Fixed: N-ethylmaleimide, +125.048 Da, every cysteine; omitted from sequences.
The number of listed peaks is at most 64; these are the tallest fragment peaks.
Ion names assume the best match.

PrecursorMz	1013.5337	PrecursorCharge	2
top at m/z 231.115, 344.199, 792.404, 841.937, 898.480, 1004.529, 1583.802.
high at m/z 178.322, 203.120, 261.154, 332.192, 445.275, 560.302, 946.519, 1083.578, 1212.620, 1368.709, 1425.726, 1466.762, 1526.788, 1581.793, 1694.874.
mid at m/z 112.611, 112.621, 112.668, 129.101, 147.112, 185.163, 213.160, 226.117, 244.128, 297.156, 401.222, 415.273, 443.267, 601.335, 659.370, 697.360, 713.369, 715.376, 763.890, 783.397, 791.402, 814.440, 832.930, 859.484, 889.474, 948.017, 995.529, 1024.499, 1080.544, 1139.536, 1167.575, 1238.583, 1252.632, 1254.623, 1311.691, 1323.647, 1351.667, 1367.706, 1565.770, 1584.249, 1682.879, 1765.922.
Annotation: 147.112 y1 | 261.154 y2 | 332.192 y3 | 445.275 y4 | 560.302 y5 | 659.370 y6 | 859.484 y8 | 946.519 y9 | 1083.578 y10 | 1212.620 y11 | 1311.691 y12 | 1368.709 y13 | 1425.726 y14 | 713.369 y14++ | 1526.788 y15 | 763.890 y15++ | 1583.802 y16 | 792.404 y16++ | 1682.879 y17 | 841.937 y17++ | 898.480 y18++ | 948.017 y19++ | 231.115 b2 | 344.199 b3 | 443.267 b4 | 601.335 b6 | 715.376 b8 | 814.440 b9 | 1080.544 b11 | 1167.575 b12 | 1254.623 b13 | 1367.706 b14 | 1466.762 b15 | 1581.793 b16 | 791.402 b16++ | 1694.874 b17 | 1765.922 b18 | 129.101 y1-H2O | 244.128 y2-NH3 | 1351.667 y13-NH3 | 1565.770 y16-H2O | 783.397 y16-H2O++ | 832.930 y17-H2O++ | 889.474 y18-H2O++ | 697.360 b8-H2O | 203.120 a2 | 415.273 a4 | 1004.529 p-H2O++ | 185.163 internal VL-CO | 213.160 internal VL
Rank 1: MVLVGTGGVEHSSLVDLANK
Confidence: 99%
PTMs: none; Precursor mass error: -1.8 ppm; Matched intensity: 90%; Backbone bonds with an ion: 19 of 19; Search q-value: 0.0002; Measured neutral mass: 2025.053 Da

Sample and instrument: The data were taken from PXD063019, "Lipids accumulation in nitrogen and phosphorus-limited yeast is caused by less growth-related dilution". Species listed for the study: Yarrowia lipolytica and Rhodotorula toruloides. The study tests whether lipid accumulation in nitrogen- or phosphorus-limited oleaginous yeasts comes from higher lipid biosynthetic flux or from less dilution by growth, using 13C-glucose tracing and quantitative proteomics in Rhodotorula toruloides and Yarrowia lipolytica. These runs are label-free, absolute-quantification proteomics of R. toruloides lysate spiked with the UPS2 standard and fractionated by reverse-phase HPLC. Sample conditions: strain: IFO0880; material: cells; method: label-free data-dependent acquisition, Orbitrap Fusion Lumos. Protease for the digest: trypsin. How were the ions fragmented? By HCD.